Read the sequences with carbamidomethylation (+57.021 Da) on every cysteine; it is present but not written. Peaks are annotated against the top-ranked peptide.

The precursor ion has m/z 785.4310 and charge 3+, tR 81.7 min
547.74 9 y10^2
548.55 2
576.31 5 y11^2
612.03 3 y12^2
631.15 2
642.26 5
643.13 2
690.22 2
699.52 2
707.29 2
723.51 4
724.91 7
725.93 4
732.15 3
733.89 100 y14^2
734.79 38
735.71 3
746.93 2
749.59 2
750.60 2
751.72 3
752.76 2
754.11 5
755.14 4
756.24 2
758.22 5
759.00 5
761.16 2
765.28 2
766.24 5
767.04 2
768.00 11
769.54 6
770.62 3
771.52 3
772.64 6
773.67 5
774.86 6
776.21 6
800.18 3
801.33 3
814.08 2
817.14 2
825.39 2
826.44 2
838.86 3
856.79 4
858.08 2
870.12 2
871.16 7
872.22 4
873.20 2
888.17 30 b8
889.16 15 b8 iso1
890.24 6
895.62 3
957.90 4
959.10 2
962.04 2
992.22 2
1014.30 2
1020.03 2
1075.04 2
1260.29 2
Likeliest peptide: FLDTNLAIPFAGPPLNTPSLQK - 0.60
Observed mass: 2353.271 Da

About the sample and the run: The peptides come from proteins digested with trypsin. Spectra were acquired by CID fragmentation. Expect fragment mass errors of up to 0.5 m/z.